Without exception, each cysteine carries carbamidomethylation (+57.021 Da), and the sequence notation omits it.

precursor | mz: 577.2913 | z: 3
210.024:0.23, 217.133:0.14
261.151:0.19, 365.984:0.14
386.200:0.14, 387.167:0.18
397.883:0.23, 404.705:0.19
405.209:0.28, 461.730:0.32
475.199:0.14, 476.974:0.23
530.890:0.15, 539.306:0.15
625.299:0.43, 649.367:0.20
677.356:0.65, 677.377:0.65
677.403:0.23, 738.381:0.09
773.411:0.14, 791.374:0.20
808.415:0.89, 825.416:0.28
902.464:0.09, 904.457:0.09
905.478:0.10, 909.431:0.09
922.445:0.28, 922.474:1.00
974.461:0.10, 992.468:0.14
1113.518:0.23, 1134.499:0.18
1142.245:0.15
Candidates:
#1 YKGTNLMPSIGYGSNK, probability 0.90
Modifications: none
Elemental formula: C76H120N20O24S
Bonds covered: 7 of 15
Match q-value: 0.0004
What each peak is: 261.151 = y2, 404.705 = b7++, 405.209 = y4, 461.730 = y9++, 625.299 = y6, 649.367 = a6, 677.356 = b6, 738.381 = y7, 791.374 = b7-NH3, 808.415 = b7, 825.416 = y8, 904.457 = y9-H2O, 922.474 = y9, 974.461 = b9-H2O, 992.468 = b9

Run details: Digestion protease: trypsin.